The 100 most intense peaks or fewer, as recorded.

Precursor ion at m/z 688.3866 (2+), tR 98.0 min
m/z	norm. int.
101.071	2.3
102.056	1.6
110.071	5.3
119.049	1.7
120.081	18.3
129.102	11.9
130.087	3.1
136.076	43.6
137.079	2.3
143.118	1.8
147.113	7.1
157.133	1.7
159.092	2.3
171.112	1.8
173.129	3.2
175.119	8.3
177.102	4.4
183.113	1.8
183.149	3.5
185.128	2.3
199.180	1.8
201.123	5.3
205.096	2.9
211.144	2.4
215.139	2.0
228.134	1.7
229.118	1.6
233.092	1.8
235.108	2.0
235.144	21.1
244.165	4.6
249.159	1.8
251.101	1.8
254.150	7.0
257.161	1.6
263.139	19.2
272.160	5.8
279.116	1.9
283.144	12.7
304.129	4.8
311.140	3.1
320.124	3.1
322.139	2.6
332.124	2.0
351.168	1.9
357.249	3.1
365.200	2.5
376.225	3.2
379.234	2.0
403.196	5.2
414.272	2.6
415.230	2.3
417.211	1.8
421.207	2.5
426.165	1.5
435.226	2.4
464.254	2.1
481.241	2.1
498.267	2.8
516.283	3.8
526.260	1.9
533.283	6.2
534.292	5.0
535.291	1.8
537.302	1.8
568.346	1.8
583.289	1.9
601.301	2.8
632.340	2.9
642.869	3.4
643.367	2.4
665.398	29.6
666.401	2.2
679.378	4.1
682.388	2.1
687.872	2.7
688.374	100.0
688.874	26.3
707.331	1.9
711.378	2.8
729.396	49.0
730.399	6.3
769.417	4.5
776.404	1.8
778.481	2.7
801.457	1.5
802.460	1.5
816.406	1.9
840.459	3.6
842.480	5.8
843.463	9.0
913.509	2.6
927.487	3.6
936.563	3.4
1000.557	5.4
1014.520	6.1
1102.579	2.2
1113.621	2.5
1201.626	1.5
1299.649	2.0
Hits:
- YVISAIPPALGM[+15.9949]K - 99%
Molecular formula: C64H106N14O17S | Monoisotopic mass: 1374.7581 Da | Precursor mass error: +0.4 ppm | Share of listed intensity explained: 42% | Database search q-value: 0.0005 | Source protein: Amine oxidase [flavin-containing] B (Maob, Q8BW75) | Position in protein: 259-271 | Taxon: Mus musculus
Assignments:
  129.10 y1-H2O
  130.09 y1-NH3
  136.08 imm Y
  137.08 imm Y isotope
  147.11 y1
  235.14 a2
  254.15 ISA-H2O internal
  263.14 b2
  272.16 ISA internal
  351.17 y3
  365.20 y7²⁺
  376.23 b3
  379.23 AIPP internal
  464.25 y4
  516.28 b5-H2O
  568.35 y6-CH4SO
  583.29 PPALGM[+15.9949] internal
  632.34 y6
  665.40 y7-CH4SO
  666.40 y7-CH4SO isotope
  679.38 p-H2O²⁺
  729.40 y7
  730.40 y7 isotope
  778.48 y8-CH4SO
  842.48 y8
  913.51 y9
  1000.56 y10
  1113.62 y11

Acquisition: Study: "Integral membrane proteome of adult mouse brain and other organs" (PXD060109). Sample organism: Mus musculus. Sample conditions: genotype: wild type; material: heart; extract: integral membrane fraction (carbonate-extracted); time: adult. Digested with trypsin.